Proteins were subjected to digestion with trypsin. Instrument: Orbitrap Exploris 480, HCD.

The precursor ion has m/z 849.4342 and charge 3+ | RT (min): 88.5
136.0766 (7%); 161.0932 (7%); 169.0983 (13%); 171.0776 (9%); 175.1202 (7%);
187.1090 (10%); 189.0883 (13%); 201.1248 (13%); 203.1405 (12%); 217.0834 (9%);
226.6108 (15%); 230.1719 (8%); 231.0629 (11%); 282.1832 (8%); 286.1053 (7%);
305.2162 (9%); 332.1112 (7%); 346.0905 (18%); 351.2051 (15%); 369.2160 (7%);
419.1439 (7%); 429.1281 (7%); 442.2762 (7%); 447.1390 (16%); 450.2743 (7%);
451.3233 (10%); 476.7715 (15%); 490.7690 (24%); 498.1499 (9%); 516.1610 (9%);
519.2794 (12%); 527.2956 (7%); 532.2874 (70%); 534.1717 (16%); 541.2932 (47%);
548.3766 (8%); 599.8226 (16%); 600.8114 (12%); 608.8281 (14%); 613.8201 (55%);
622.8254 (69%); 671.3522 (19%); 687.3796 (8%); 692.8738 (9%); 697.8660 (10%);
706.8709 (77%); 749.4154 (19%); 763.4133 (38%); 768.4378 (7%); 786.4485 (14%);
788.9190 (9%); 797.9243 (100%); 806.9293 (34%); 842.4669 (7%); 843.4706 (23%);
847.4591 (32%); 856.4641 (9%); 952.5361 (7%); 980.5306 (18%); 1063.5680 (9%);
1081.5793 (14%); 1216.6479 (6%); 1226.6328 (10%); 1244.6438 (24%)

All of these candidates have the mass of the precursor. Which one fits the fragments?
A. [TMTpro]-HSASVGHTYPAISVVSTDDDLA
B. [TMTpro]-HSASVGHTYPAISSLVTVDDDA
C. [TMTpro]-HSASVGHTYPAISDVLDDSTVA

Best fit: A

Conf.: near certain, 99%
Fragment assignments: 136.08: immonium Y | 161.09: internal ST-CO | 169.10: internal PA | 171.08: internal ST-H2O | 187.11: internal SV | 189.09: internal ST | 201.12: internal IS | 203.14: y2 | 217.08: internal TD | 231.06: internal DD | 282.18: internal PAI | 305.22: whole tag | 332.11: internal TDD | 346.09: internal DDD | 369.22: internal PAIS | 419.14: internal STDD | 442.28: b1 | 447.14: internal TDDD | 490.77: b7^2+ | 532.29: b8-H2O^2+ | 541.29: b8^2+ | 613.82: b9-H2O^2+ | 622.83: b9^2+ | 671.35: b10^2+ | 687.38: b4 | 697.87: b11-H2O^2+ | 706.87: b11^2+ | 763.41: b12^2+ | 768.44: b5-H2O | 786.45: b5 | 797.92: b13-H2O^2+ | 806.93: b13^2+ | 843.47: b6 | 847.46: b14-H2O^2+ | 856.46: b14^2+ | 952.54: a7 | 980.53: b7 | 1063.57: b8-H2O | 1081.58: b8 | 1216.65: a9 | 1226.63: b9-H2O | 1244.64: b9